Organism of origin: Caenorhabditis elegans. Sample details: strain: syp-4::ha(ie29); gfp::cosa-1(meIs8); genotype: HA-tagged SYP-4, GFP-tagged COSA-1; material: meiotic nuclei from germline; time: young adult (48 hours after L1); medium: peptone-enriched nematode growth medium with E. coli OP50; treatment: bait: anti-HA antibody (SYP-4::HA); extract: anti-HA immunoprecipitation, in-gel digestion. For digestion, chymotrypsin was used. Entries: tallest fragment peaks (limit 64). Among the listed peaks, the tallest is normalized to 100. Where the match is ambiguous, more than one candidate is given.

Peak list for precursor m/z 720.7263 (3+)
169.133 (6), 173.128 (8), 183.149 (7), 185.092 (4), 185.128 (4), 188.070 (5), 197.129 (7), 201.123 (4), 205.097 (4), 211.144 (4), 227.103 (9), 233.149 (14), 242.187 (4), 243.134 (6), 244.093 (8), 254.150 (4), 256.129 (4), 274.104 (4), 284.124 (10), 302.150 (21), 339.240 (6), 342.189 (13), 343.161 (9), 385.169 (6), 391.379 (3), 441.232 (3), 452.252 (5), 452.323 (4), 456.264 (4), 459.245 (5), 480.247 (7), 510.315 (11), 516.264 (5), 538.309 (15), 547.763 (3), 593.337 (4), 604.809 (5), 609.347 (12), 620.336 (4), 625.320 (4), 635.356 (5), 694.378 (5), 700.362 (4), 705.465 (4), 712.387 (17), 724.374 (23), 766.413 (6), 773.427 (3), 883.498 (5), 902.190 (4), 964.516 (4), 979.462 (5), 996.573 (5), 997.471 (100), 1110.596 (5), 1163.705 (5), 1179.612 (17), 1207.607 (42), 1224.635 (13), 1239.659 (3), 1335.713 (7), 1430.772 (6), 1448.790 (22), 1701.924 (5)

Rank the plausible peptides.
RGQPVADTGDPIKIPVGPETL 99%

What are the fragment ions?
233.149 -> y2, 459.245 -> y4, 516.264 -> y5, 712.387 -> y7, 1163.705 -> y11, 342.189 -> b3, 538.309 -> b5, 609.347 -> b6, 724.374 -> b7, 997.471 -> b10, 547.763 -> b11(2+), 1207.607 -> b12, 1335.713 -> b13, 1448.790 -> b14, 773.427 -> b15(2+), 1701.924 -> b17, 964.516 -> b19(2+), 441.232 -> y4-H2O, 694.378 -> y7-H2O, 979.462 -> b10-H2O, 1430.772 -> b14-H2O, 510.315 -> a5, 1179.612 -> a12, 169.133 -> int(PV-CO), 183.149 -> int(PI-CO), 197.129 -> int(PV), 211.144 -> int(PI), 227.103 -> int(PE), 242.187 -> int(IK), 254.150 -> int(PVG), 274.104 -> int(DTG), 284.124 -> int(GPE), 339.240 -> int(PIK), 385.169 -> int(GPET), 452.323 -> int(PIKI), 480.247 -> int(PVGPE)

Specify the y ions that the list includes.
y2, y4, y5, y7 and y11.

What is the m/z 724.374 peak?
m/z 724.374 represents b7, namely the first 7 residues (RGQPVAD), charge 1+.